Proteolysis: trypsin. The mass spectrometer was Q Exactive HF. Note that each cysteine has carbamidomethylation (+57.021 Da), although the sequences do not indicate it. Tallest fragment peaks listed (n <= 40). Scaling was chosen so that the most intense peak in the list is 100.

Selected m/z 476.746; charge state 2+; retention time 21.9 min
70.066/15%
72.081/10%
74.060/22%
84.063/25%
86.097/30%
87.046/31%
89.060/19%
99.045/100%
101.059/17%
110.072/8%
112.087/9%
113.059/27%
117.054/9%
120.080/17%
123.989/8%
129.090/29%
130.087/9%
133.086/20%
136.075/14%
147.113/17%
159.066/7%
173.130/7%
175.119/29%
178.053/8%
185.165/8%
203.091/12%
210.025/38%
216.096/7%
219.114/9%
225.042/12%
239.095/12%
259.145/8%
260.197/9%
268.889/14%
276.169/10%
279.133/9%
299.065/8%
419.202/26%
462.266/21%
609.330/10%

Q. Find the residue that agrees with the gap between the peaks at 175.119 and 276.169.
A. The two peaks differ by 101.050; this matches threonine (T), residue mass 101.048.

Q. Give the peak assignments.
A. y1 (175.119), a1 (74.060), y4 (462.266), immonium F (120.080), immonium V (72.081), y5 (609.330), y2 (276.169), immonium R-17 (112.087), y2-17 (259.145), b2 (216.096)

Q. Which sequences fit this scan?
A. TNQFSVTR - 99%